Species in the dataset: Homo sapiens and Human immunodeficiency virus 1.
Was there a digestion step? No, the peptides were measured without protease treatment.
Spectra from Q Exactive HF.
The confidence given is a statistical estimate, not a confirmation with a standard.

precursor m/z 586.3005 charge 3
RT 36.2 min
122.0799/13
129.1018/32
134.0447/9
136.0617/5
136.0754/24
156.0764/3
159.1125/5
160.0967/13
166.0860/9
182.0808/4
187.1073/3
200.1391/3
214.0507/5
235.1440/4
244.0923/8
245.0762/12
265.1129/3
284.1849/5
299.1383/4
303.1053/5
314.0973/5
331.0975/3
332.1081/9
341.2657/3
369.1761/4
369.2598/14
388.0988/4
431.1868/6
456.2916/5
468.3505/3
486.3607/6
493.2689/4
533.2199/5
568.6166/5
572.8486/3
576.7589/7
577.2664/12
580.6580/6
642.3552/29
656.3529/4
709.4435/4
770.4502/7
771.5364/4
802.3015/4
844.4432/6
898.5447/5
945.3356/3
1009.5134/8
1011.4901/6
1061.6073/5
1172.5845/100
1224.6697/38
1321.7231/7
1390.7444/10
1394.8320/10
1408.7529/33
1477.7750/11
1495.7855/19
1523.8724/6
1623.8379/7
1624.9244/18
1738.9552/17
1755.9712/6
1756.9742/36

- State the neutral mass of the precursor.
  The expression (m/z − 1.00728) × 3 evaluates to 1755.880 Da.

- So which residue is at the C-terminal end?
  D, aspartate.

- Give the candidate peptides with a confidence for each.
  SVRIADKKYYPSSQD [confident, 99%]

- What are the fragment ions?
  134.0447 y1, 533.2199 y5, 187.1073 b2, 456.2916 b4, 642.3552 b6, 770.4502 b7, 898.5447 b8, 1061.6073 b9, 1224.6697 b10, 1321.7231 b11, 1408.7529 b12, 1495.7855 b13, 1623.8379 b14, 244.0923 y2-H2O, 245.0762 y2-NH3, 332.1081 y3-NH3, 1390.7444 b12-H2O, 1477.7750 b13-H2O, 159.1125 a2, 369.2598 internal VRI, 136.0754 immonium Y

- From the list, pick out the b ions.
  b2, b4, b6, b7, b8, b9, b10, b11, b12, b13 and b14.